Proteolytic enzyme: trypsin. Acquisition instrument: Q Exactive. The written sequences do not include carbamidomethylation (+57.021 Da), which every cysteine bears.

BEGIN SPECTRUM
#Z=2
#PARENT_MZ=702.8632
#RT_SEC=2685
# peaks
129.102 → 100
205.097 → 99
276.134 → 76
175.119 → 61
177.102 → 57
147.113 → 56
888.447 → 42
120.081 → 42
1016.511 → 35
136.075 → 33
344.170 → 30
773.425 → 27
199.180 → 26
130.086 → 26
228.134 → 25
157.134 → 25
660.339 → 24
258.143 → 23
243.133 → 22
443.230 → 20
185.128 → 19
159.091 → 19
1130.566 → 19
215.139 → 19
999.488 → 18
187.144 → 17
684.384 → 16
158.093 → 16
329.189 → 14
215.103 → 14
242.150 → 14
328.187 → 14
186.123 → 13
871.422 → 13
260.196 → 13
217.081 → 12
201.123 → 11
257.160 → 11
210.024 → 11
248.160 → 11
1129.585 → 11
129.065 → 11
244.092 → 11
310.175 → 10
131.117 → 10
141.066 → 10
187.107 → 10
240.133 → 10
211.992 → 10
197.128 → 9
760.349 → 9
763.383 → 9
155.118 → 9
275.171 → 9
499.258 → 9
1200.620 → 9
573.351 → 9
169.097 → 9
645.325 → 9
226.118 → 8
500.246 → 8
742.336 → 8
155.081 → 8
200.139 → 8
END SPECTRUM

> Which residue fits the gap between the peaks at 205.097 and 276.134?
A residue mass of 71.037, that of alanine (A), matches the observed gap of 71.037.

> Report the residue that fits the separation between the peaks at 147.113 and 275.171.
The gap amounts to 128.058; the matching residue is glutamine (Q) at residue mass 128.059.

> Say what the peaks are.
y1-H2O = 129.102; b2 = 205.097; b3 = 276.134; a2 = 177.102; y1 = 147.113; y7 = 888.447; imm F = 120.081; y8 = 1016.511; y6 = 773.425; y1-NH3 = 130.086; int IN = 228.134; int AL-CO = 157.134; y5 = 660.339; y2-NH3 = 258.143; int AL = 185.128; b10 = 1130.566; y8-NH3 = 999.488; int LQ = 242.150; y7-NH3 = 871.422; y2-H2O = 257.160; y9 = 1129.585; int QD = 244.092; y2 = 275.171; int DINR = 499.258; y10 = 1200.620; b5-NH3 = 500.246; int IN-CO = 200.139

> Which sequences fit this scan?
{"GFALQDINRDQK": 0.99}